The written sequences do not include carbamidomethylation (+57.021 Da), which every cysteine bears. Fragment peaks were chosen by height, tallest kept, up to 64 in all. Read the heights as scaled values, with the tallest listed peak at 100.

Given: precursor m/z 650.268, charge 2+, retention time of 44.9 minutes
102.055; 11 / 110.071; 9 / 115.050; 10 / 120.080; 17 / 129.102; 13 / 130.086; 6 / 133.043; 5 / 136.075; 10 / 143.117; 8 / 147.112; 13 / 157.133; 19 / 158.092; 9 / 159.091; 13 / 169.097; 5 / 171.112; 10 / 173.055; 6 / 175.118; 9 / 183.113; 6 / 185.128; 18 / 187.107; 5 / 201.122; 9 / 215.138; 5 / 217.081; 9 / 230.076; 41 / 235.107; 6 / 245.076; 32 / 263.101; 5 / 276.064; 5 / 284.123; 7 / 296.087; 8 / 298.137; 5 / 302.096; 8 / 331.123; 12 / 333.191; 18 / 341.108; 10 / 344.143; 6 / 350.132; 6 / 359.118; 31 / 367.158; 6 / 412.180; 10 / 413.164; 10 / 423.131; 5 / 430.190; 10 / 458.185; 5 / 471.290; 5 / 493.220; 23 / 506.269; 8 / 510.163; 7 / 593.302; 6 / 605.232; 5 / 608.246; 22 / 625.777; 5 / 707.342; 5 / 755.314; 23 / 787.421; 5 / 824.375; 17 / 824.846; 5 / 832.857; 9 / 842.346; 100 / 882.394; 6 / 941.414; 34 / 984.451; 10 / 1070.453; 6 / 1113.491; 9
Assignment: GGDEVSFDCWK
Chance of being right: 99%
Mods: only the fixed ones
Share of listed intensity explained: 69%
Backbone bonds with an ion: 9 of 10
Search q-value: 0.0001
From protein: Beta-hexosaminidase (LOC116287940, A0A6P8HD84)
Observed mass: 1298.521 Da
Specificity: one end was not made by the enzyme
Identified fragments:
102.055; 11 <Imm-E> / 110.071; 9 <?> / 115.050; 10 <b2> / 120.080; 17 <Imm-F> / 129.102; 13 <y1-H2O> / 130.086; 6 <y1-NH3> / 133.043; 5 <Imm-C(cam)> / 136.075; 10 <?> / 143.117; 8 <?> / 147.112; 13 <y1> / 157.133; 19 <?> / 158.092; 9 <?> / 159.091; 13 <Imm-W> / 169.097; 5 <VS-H2O internal> / 171.112; 10 <?> / 173.055; 6 <GD internal> / 175.118; 9 <?> / 183.113; 6 <?> / 185.128; 18 <?> / 187.107; 5 <VS internal> / 201.122; 9 <?> / 215.138; 5 <?> / 217.081; 9 <DE-CO internal> / 230.076; 41 <b3> / 235.107; 6 <SF internal> / 245.076; 32 <DE internal> / 263.101; 5 <FD internal> / 276.064; 5 <DC internal> / 284.123; 7 <?> / 296.087; 8 <?> / 298.137; 5 <?> / 302.096; 8 <GDE internal> / 331.123; 12 <a4> / 333.191; 18 <y2> / 341.108; 10 <b4-H2O> / 344.143; 6 <DEV internal> / 350.132; 6 <SFD internal> / 359.118; 31 <b4> / 367.158; 6 <?> / 412.180; 10 <?> / 413.164; 10 <y6-NH3²⁺> / 423.131; 5 <FDC internal> / 430.190; 10 <a5> / 458.185; 5 <b5> / 471.290; 5 <?> / 493.220; 23 <y3> / 506.269; 8 <?> / 510.163; 7 <SFDC internal> / 593.302; 6 <?> / 605.232; 5 <?> / 608.246; 22 <y4> / 625.777; 5 <?> / 707.342; 5 <?> / 755.314; 23 <y5> / 787.421; 5 <?> / 824.375; 17 <?> / 824.846; 5 <?> / 832.857; 9 <?> / 842.346; 100 <y6> / 882.394; 6 <?> / 941.414; 34 <y7> / 984.451; 10 <?> / 1070.453; 6 <y8> / 1113.491; 9 <?>

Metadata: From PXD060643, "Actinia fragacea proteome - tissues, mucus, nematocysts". Source organism: Actinia fragacea. Recorded for this sample: extract: SDT buffer protein extract, trypsin digest. For digestion, trypsin was used. Instrument = Q Exactive HF; fragmentation = HCD.